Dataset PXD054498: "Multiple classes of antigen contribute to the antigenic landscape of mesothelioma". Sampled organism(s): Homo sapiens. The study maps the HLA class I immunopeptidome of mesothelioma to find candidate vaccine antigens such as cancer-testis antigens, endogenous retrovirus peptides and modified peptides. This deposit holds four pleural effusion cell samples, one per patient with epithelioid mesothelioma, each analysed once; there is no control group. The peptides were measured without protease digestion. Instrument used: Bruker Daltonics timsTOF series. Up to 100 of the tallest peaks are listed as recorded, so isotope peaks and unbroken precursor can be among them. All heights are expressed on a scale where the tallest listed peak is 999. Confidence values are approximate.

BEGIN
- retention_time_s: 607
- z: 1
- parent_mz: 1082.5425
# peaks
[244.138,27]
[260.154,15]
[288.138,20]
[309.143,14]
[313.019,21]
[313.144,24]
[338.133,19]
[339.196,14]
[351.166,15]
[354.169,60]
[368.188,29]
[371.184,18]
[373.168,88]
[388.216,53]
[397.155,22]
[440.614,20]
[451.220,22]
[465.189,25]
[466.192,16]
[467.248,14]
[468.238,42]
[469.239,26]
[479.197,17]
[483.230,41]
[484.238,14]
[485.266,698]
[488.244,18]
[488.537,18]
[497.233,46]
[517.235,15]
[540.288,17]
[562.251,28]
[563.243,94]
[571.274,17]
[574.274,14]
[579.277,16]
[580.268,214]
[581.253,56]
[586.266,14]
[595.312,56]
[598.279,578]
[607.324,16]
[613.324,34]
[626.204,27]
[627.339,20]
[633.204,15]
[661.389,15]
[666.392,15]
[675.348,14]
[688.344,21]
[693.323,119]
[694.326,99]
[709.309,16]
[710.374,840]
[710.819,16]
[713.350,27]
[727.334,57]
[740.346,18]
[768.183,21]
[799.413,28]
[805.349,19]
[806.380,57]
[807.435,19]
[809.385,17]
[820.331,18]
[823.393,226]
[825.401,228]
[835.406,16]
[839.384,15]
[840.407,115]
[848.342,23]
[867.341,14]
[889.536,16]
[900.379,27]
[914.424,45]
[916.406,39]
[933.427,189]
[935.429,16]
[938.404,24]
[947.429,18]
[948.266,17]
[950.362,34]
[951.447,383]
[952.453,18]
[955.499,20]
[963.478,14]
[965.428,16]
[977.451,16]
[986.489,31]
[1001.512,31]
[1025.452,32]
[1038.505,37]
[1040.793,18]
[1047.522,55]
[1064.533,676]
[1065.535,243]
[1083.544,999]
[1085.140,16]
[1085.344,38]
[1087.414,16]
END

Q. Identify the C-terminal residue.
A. L/I, that is, leucine or isoleucine.

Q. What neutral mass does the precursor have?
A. 1081.535 Da. Working: subtract the proton mass 1.00728 from the m/z, then multiply by 1.

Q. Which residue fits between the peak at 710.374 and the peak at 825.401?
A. The distance between the peaks is 115.027, which fits the residue mass of aspartate (D), 115.027.

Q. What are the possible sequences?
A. EKDPQPQQL (prob. 99%)

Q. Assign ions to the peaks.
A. [(260.15, "y2+"), (354.17, "int QPQ"), (373.17, "b3+"), (388.22, "y3+"), (451.22, "int PQPQ"), (468.24, "y4-NH3+"), (469.24, "int KDPQ"), (485.27, "y4+"), (579.28, "int PQPQQ"), (580.27, "b5-H2O+"), (581.25, "b5-NH3+"), (598.28, "b5+"), (613.32, "y5+"), (710.37, "y6+"), (823.39, "b7+"), (825.40, "y7+"), (933.43, "b8-H2O+"), (951.45, "b8+"), (952.45, "b8+ isotope"), (1064.53, "prec-H2O+"), (1065.54, "prec-H2O+ isotope")]

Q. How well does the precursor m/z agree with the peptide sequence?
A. The mass error is -4.8 ppm, as the calculated m/z is 1082.5477.

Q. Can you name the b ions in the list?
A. b3, b5, b7 and b8.

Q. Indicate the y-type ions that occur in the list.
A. y2, y3, y4, y5, y6 and y7.